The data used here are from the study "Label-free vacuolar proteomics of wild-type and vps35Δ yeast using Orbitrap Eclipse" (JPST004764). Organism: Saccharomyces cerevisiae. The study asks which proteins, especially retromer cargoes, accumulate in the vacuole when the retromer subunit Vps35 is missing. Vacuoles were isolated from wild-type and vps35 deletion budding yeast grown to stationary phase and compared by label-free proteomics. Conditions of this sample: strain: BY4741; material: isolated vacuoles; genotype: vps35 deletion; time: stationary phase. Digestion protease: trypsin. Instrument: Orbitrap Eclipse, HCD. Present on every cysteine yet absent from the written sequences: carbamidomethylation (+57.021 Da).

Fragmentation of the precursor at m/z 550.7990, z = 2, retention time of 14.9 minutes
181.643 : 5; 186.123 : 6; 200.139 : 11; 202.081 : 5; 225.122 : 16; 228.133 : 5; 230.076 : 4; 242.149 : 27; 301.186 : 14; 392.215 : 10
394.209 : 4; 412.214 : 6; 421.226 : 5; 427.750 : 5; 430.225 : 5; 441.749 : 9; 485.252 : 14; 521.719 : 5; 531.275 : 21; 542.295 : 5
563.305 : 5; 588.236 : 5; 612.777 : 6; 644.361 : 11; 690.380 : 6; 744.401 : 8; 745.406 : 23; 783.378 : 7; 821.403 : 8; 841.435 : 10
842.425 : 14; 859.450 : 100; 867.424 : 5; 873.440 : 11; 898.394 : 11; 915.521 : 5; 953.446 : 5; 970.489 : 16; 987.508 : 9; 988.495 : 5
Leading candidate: LQNTITEGPK (99%)
Mods: none
Formula: C47H81N13O17
Theoretical neutral mass: 1099.5873 Da
Explained intensity: 66%
Bond coverage: 7 of 9
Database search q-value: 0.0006
Protein: Partitioning protein REP2 (REP2, P03872)
Observed mass: 1099.583 Da
Peak annotations: b(2)-NH3 225.122, b(2) 242.149, y(3) 301.186, y(4)-H2O 412.214, y(8)-H2O++ 421.226, y(4) 430.225, y(9)-H2O++ 485.252, y(5) 531.275, y(6) 644.361, y(7) 745.406, b(7)-NH3 783.378, y(8)-H2O 841.435, y(8)-NH3 842.425, y(8) 859.450, y(9)-NH3 970.489, y(9) 987.508